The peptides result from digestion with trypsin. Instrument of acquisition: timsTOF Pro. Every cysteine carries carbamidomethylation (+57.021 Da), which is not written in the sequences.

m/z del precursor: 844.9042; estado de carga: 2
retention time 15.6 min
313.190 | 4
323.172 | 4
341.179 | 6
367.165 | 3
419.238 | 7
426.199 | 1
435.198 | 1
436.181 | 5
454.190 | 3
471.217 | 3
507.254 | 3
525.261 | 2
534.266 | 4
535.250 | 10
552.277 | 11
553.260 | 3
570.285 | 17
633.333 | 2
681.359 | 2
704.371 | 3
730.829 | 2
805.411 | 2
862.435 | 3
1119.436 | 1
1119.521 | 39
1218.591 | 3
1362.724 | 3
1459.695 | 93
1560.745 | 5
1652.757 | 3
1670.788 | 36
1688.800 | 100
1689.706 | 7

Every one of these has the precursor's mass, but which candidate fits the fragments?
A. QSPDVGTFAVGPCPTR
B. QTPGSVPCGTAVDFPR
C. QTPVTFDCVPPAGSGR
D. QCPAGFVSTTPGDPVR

B fits best. b and y ions that find a matching peak: 1 for A, 12 for B, 2 for C and 1 for D.

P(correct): 99%
Fragment ions:
419.238 y3
534.266 y4
633.333 y5
704.371 y6
805.411 y7
862.435 y8
1119.521 y10
1218.591 y11
1459.695 y14
1560.745 y15
471.217 b5
570.285 b6
454.190 b5-17
552.277 b6-18
553.260 b6-17
1688.800 precursor
341.179 internal-PGSV